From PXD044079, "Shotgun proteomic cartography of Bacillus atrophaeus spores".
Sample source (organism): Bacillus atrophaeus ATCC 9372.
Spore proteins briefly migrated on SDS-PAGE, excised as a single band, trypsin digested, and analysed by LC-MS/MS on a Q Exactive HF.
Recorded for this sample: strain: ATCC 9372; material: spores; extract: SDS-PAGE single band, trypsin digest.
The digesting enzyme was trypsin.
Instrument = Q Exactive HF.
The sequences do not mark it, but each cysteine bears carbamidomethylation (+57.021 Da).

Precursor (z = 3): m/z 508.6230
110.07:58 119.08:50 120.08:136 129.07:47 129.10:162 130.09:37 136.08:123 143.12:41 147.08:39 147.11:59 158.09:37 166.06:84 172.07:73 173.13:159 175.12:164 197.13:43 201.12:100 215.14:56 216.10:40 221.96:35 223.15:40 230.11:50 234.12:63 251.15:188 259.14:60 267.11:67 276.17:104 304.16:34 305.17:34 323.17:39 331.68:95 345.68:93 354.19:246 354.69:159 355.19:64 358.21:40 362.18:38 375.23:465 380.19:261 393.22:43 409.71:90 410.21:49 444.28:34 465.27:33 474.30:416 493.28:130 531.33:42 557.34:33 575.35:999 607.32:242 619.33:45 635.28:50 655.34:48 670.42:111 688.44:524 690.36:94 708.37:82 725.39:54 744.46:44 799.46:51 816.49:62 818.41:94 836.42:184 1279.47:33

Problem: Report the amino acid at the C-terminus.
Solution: The residue is arginine (R).

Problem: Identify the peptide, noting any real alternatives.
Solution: IHEINTQLTVVTR 99%

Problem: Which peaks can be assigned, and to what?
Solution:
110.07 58 Imm-H
119.08 50 unknown
120.08 136 unknown
129.07 47 unknown
129.10 162 unknown
130.09 37 unknown
136.08 123 unknown
143.12 41 unknown
147.08 39 unknown
147.11 59 unknown
158.09 37 y1-NH3
166.06 84 unknown
172.07 73 unknown
173.13 159 int(TV-CO)
175.12 164 y1
197.13 43 int(LT-H2O)
201.12 100 int(TV)
215.14 56 int(LT)
216.10 40 int(NT)
221.96 35 unknown
223.15 40 a2
230.11 50 int(TQ)
234.12 63 unknown
251.15 188 b2
259.14 60 y2-NH3
267.11 67 int(HE)
276.17 104 y2
304.16 34 b5++
305.17 34 unknown
323.17 39 unknown
331.68 95 unknown
345.68 93 b6-H2O++
354.19 246 unknown
354.69 159 b6++
355.19 64 unknown
358.21 40 y3-NH3
362.18 38 b3-H2O
375.23 465 y3
380.19 261 b3
393.22 43 unknown
409.71 90 b7-H2O++
410.21 49 b7-NH3++
444.28 34 unknown
465.27 33 unknown
474.30 416 y4
493.28 130 b4
531.33 42 unknown
557.34 33 y5-H2O
575.35 999 y5
607.32 242 b5
619.33 45 unknown
635.28 50 unknown
655.34 48 unknown
670.42 111 y6-H2O
688.44 524 y6
690.36 94 b6-H2O
708.37 82 b6
725.39 54 unknown
744.46 44 unknown
799.46 51 y7-NH3
816.49 62 y7
818.41 94 b7-H2O
836.42 184 b7
1279.47 33 unknown

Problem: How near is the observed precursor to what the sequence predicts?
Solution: Error in ppm: +0.3 (calculated m/z 508.6229).